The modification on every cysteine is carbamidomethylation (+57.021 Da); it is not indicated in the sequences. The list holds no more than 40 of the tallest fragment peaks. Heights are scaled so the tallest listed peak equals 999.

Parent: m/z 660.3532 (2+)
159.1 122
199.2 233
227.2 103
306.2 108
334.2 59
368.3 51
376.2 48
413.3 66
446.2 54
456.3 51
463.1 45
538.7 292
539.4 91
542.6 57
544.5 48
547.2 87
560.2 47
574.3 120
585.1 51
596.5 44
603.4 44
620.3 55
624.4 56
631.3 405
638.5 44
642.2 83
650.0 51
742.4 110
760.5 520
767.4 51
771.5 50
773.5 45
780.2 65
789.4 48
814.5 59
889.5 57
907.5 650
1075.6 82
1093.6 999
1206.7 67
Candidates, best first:
1) IIWFEGPTATGK - 0.99
PTMs: none
Explained intensity: 69%
Cleavages seen: 7 of 11
Measured neutral mass: 1318.692 Da
Order not shown by the fragments: P7-T8, A9-K12
Ion assignments:
Imm-W 159.1
a2 199.2
b2 227.2
y4 376.2
b3 413.3
y10++ 547.2
y6 574.3
y7 631.3
y8-H2O 742.4
y8 760.5
y9-H2O 889.5
y9 907.5
y10-H2O 1075.6
y10 1093.6
y11 1206.7

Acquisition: Experimental condition: run type: fraction series; organism: Candidatus Nanohaloarchaeum antarcticus with Halorubrum lacusprofundi (enrichment co-culture); material: cells (whole cell protein extract); extract: SDS-PAGE gel slice, in-gel trypsin digest; fraction: gel slice 95-175 kDa. The enzyme used for digestion was trypsin. Mass spectrometer: Orbitrap Fusion Lumos. Low-resolution MS/MS; allow 0.5 m/z on fragment masses.